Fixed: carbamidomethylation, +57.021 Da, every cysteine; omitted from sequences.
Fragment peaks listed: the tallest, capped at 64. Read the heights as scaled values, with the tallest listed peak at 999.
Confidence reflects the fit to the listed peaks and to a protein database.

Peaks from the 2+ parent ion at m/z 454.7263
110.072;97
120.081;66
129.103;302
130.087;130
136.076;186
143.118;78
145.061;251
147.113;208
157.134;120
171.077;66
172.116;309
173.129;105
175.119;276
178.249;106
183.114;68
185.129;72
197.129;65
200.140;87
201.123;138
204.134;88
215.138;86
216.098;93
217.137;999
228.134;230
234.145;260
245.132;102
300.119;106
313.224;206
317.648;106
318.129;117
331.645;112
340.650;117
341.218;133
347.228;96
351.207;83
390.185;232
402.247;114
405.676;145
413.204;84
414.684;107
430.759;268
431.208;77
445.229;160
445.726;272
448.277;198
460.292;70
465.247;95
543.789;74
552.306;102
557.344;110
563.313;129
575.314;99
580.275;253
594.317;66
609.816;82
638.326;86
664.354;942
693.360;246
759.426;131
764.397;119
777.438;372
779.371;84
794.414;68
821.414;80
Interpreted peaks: 120.081: imm(F); 129.103: y1-H2O; 130.087: y1-NH3; 145.061: b2; 147.113: y1; 204.134: y2; 216.098: b3; 351.207: y3; 445.726: precursor-H2O++; 465.247: y4; 580.275: y5; 693.360: y6; 764.397: y7; 821.414: y8
Likeliest peptide: SGALDNFGK 0.99
Modifications: none | Molecular formula: C39H61N11O14 | Intensity explained: 22% | Bonds covered: 8 of 8 | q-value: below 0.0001 | Neutral mass: 907.438 Da | Order not fixed by the main ion series: none
Apparently also in the isolation window: MLTDTLSK (2+, m/z 454.74): 234.145: y2; 245.132: b2; 347.228: y3; 448.277: y4; 664.354: y6; 777.438: y7

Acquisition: Species of origin: Moorella thermoacetica ATCC 39073. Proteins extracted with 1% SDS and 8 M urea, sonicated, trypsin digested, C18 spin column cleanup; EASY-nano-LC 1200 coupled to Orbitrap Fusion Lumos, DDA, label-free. Experimental condition: strain: ATCC 39073. Enzyme: trypsin. Which instrument and fragmentation? Orbitrap Fusion Lumos and HCD.